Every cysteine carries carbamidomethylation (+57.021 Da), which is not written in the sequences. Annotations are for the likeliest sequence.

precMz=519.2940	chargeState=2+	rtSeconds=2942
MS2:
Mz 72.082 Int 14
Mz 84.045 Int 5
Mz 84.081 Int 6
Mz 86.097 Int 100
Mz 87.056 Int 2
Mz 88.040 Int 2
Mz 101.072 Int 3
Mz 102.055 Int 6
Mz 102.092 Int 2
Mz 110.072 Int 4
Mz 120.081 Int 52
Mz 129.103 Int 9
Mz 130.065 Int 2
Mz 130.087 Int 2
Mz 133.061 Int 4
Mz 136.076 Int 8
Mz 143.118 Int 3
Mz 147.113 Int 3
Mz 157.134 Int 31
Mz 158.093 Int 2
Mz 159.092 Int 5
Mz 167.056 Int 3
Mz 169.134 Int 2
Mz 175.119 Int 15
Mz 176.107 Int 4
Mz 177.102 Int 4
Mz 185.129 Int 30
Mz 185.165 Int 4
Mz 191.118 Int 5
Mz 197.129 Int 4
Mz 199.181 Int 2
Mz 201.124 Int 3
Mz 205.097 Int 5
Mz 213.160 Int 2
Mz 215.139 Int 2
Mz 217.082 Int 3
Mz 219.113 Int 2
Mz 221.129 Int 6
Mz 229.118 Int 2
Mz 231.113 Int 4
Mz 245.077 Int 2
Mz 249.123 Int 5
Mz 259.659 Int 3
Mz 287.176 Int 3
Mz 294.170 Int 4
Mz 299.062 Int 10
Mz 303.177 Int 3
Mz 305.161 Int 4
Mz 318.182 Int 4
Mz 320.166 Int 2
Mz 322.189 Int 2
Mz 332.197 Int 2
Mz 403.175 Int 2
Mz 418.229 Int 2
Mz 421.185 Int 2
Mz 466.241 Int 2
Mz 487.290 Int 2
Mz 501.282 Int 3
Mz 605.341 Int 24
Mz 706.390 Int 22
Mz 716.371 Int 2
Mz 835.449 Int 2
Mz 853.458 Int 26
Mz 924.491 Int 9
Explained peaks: 72.082 [immonium V], 86.097 [immonium L/I], 120.081 [immonium F], 157.134 [a2+], 158.093 [y1-NH3+], 169.134 [internal PV-CO], 175.119 [y1+], 185.129 [b2+], 191.118 [internal AF-CO], 197.129 [internal PV], 219.113 [internal AF], 221.129 [internal FT-CO], 231.113 [internal FT-H2O], 249.123 [internal FT], 259.659 [y4++], 294.170 [y5-H2O++], 303.177 [y5++], 305.161 [y2-NH3+], 322.189 [y2+], 332.197 [b3+], 418.229 [y7-H2O++], 501.282 [y4-NH3+], 605.341 [y5+], 706.390 [y6+], 835.449 [y7-H2O+], 853.458 [y7+], 924.491 [y8+]
Candidates:
1. IAFTSPVFR - almost certain
Modified residues: none
Formula: C50H76N12O12
Mass error: +2.8 ppm
Cleavages seen: 7 of 8
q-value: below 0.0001
From protein: Aklanonic acid methyltransferase DnrC (dnrC, Q54818)
Position in protein: 146-154
Neutral mass: 1036.573 Da
Order not fixed by the main ion series: P6-V7

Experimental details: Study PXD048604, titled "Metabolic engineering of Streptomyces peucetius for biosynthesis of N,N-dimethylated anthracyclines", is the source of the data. Sample: Streptomyces peucetius subsp. caesius. The digesting enzyme was trypsin. Tandem mass spectra were obtained on Q Exactive HF by means of HCD fragmentation.